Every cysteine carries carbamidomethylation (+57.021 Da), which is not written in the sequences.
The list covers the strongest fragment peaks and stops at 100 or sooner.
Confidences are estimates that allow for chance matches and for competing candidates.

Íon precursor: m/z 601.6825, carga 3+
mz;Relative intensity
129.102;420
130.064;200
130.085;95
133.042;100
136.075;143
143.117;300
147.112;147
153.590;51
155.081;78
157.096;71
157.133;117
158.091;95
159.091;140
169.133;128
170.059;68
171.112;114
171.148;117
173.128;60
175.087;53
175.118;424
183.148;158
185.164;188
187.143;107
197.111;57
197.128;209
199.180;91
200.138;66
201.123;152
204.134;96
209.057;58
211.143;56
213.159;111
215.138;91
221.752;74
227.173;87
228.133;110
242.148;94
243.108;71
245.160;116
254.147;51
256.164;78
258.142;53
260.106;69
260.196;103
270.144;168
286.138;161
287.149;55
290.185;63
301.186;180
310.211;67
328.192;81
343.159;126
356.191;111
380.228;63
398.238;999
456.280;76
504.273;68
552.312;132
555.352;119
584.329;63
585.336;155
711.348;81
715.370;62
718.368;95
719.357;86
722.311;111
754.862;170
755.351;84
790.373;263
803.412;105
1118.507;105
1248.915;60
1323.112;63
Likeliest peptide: LGGQPVLQGIDLTIPPGK
Probability correct: 99%
Modifications: none
Calculated monoisotopic mass: 1802.0302 Da
Mass error: -2.5 ppm
Backbone bonds with an ion: 9 of 17
Protein match: Toluene transporter subunit: ATP-binding component of ABC superfamily (yrbF, A0A0K2G874)
Protein positions: 11-28
Species: Nitrospira moscoviensis
Neutral mass: 1802.026 Da
Fragment assignments: 129.102 (y_1-H2O) | 130.085 (y_1-NH3) | 143.117 (a_2) | 147.112 (y_1) | 171.112 (b_2) | 200.138 (a_3) | 204.134 (y_2) | 228.133 (b_3) | 243.108 (int(GGQ)) | 256.164 (y_5++) | 286.138 (int(GID)) | 301.186 (y_3) | 310.211 (int(PVL)) | 356.191 (b_4) | 380.228 (y_4-H2O) | 398.238 (y_4) | 552.312 (b_6)

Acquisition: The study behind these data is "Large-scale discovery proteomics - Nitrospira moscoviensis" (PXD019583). The specimen is from Nitrospira moscoviensis. Conditions of this sample: run type: fraction series; strain: M-1; genome: NZ_CP011801.1; material: cells; medium: NOB mineral salts medium with nitrite; setting: membrane bioreactor, steady state; extract: soluble protein fraction, high pH reversed-phase fractionated; fraction: high pH fraction 6. Proteins were cut into peptides with trypsin. The spectra were recorded on Q Exactive.